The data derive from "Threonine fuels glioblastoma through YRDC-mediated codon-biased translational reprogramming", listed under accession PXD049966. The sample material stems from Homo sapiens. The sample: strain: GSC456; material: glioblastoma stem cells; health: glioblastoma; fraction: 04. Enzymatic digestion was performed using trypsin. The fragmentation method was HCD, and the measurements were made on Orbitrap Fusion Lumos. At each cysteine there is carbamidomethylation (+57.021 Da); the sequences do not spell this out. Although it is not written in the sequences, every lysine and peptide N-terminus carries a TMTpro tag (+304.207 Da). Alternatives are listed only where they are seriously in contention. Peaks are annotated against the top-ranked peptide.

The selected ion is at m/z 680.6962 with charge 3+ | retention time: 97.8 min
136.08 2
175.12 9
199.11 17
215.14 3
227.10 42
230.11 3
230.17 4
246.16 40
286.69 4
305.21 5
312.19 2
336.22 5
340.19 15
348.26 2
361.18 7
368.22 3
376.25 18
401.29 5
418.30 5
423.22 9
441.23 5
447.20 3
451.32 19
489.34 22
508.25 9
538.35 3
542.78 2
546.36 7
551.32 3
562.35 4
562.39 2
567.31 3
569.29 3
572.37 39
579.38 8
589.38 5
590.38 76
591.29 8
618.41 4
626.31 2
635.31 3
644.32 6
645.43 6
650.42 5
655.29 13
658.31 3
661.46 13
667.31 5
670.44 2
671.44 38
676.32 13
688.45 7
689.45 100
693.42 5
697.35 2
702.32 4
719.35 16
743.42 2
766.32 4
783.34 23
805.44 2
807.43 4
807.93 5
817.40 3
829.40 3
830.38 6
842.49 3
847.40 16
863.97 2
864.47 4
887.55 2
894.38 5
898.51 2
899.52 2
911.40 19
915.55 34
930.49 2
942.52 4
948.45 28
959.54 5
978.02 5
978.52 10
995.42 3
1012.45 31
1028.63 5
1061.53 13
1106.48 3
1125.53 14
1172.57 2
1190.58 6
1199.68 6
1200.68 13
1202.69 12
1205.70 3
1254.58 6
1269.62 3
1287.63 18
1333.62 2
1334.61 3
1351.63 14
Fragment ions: {"175.12": "y1", "199.11": "internal-PE-CO", "215.14": "internal-LT", "227.10": "internal-PE", "230.11": "internal-TQ", "246.16": "y2", "305.21": "intact tag", "340.19": "internal-PEL", "348.26": "a1", "361.18": "y3", "376.25": "b1", "441.23": "internal-PELT", "447.20": "y7-H2O^2+", "489.34": "b2", "508.25": "y4", "562.39": "a3", "569.29": "internal-PELTQ", "572.37": "b3-H2O", "590.38": "b3", "591.29": "y5-CH4SO", "644.32": "y11-CH4SO^2+", "655.29": "y5", "661.46": "a4", "667.31": "y11-H2O^2+", "671.44": "b4-H2O", "676.32": "y11^2+", "689.45": "b4", "697.35": "internal-PELTQQ", "719.35": "y6-CH4SO", "766.32": "y6-NH3", "783.34": "y6", "847.40": "y7-CH4SO", "887.55": "a6", "894.38": "y7-NH3", "911.40": "y7", "915.55": "b6", "948.45": "y8-CH4SO", "995.42": "y8-NH3", "1012.45": "y8", "1028.63": "b7", "1061.53": "y9-CH4SO", "1125.53": "y9", "1190.58": "y10-CH4SO", "1254.58": "y10", "1287.63": "y11-CH4SO", "1333.62": "y11-H2O", "1334.61": "y11-NH3", "1351.63": "y11"}
Putative peptide: ALTVPELTQQM(+15.99)FDAR (0.99)
Chemical formula: C83[13C]7H147N21[15N]2O28S
Theoretical neutral mass: 2039.0682 Da
Precursor mass error: -0.7 ppm
Explained intensity: 76%
From protein: Tubulin beta-6 chain (TUBB6, Q9BUF5)
Taxon: Homo sapiens
Neutral mass: 2039.067 Da
Residues whose order the peaks leave open: none